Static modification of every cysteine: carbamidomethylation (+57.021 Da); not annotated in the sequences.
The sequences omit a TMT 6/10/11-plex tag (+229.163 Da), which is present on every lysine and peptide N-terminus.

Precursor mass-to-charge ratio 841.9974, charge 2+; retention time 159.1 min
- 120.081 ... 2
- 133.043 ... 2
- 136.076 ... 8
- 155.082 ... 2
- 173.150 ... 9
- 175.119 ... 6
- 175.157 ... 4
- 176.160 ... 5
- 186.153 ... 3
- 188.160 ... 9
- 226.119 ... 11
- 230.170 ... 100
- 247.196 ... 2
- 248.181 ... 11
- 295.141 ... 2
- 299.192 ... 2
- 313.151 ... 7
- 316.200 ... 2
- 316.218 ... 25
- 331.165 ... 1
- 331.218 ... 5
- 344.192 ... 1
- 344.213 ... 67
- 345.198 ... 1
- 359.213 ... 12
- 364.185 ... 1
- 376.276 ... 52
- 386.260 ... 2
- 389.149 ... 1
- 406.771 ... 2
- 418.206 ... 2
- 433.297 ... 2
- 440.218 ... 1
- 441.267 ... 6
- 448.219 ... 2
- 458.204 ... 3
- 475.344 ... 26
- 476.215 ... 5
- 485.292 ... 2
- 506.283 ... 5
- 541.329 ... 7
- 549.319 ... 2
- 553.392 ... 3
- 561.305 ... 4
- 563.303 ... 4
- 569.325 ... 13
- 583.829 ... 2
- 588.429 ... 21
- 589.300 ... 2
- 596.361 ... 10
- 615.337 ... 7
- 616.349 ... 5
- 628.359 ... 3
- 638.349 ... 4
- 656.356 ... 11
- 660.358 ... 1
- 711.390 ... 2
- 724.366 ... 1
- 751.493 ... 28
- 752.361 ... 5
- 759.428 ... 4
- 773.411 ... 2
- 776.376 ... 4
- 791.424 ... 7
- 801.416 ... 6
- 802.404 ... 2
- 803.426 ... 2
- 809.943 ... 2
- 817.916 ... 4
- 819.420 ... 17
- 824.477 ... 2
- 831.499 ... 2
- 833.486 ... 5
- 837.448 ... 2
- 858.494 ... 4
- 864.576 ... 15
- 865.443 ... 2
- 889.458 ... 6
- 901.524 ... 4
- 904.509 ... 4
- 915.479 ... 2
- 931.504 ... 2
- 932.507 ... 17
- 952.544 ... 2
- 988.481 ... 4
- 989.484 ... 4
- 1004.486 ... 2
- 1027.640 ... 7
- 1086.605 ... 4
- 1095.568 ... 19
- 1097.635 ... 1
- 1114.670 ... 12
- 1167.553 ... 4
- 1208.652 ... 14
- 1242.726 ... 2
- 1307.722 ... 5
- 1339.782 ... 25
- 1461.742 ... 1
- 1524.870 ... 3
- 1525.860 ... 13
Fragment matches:
imm(Y): 136.076
int(PQ): 226.119
whole tag: 230.170
int(PQS-H2O): 295.141
int(PQS): 313.151
a1: 316.218
b1: 344.213
int(SYL): 364.185
y1: 376.276
int(YLY): 440.218
b2: 441.267
y2: 475.344
int(PQSY): 476.215
a3: 541.329
b3: 569.325
y3: 588.429
int(PQSYL): 589.300
a4: 628.359
b4-H2O: 638.349
b4: 656.356
y4: 751.493
int(PQSYLY): 752.361
a5: 791.424
b5-H2O: 801.416
b5: 819.420
prec-NH3²⁺: 833.486
y5: 864.576
a6: 904.509
b6-NH3: 915.479
b6: 932.507
y6: 1027.640
b7: 1095.568
y7-NH3: 1097.635
y7: 1114.670
b8: 1208.652
y8: 1242.726
b9: 1307.722
y9: 1339.782
Likeliest peptide: NPQSYLYLVK - firm
Modified residues: only the fixed ones
Elemental formula: C74[13C]8H129N15[15N]2O20
Calculated mass: 1681.9809 Da
Matched intensity: 72%
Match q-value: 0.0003
Neutral mass: 1681.980 Da
Order taken from the database: none

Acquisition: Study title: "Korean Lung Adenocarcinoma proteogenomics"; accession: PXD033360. Origin (species): Homo sapiens. Experimental condition: material: lung tissue; clinical group: never-smoker lung adenocarcinoma without EGFR or ALK alteration; extract: tryptic peptides, high-pH reversed-phase fraction, global proteome; fraction: 22. Peptides were produced with trypsin as the protease. Instrument and fragmentation method: Q Exactive, HCD.